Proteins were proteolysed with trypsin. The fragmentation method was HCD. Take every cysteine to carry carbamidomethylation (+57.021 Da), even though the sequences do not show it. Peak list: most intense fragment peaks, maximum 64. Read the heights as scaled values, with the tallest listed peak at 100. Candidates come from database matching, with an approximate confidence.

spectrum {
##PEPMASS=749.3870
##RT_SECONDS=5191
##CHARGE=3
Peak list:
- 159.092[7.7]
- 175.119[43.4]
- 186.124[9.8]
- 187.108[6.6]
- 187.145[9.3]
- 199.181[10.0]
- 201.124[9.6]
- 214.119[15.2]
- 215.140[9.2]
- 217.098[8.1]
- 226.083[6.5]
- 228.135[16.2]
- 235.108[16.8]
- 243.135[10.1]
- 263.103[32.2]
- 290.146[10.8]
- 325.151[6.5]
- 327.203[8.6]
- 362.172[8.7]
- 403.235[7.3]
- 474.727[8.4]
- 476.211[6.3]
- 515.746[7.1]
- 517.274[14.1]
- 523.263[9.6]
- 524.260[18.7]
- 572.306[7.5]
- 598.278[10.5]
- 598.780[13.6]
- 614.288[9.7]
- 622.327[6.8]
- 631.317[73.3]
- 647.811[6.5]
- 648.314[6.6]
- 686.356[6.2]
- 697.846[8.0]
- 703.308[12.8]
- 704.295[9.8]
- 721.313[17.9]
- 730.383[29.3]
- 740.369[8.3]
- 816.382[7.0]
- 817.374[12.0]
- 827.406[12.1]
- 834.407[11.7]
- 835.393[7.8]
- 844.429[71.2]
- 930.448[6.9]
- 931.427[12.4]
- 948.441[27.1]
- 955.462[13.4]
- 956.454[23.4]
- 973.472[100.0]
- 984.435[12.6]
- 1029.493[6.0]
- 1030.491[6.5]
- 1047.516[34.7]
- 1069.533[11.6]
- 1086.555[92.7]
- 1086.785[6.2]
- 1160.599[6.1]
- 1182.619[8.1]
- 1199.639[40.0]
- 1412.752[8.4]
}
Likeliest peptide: FDVNSSAINVLIENVNNLDR (confidence 99%)
Mods: none; Elemental formula: C96H156N28O34; Monoisotopic mass: 2245.1339 Da; Precursor error: +2.4 ppm; Explained intensity: 76%; Neutral mass: 2245.139 Da; Order not fixed by the main ion series: F1-D2, S5-A7
Identified fragments:
* 175.119 = y1+
* 290.146 = y2+
* 403.235 = y3+
* 517.274 = y4+
* 631.317 = y5+
* 730.383 = y6+
* 844.429 = y7+
* 973.472 = y8+
* 1086.555 = y9+
* 1199.639 = y10+
* 1412.752 = y12+
* 263.103 = b2+
* 362.172 = b3+
* 476.211 = b4+
* 721.313 = b7+
* 834.407 = b8+
* 948.441 = b9+
* 1047.516 = b10+
* 1160.599 = b11+
* 614.288 = y5-NH3+
* 827.406 = y7-NH3+
* 955.462 = y8-H2O+
* 1069.533 = y9-NH3+
* 1182.619 = y10-NH3+
* 703.308 = b7-H2O+
* 704.295 = b7-NH3+
* 817.374 = b8-NH3+
* 1029.493 = b10-H2O+
* 1030.491 = b10-NH3+
* 235.108 = a2+
* 186.124 = int. VN-CO
* 214.119 = int. VN
* 215.140 = int. IE-CO
* 228.135 = int. IN
* 243.135 = int. IE
* 327.203 = int. INV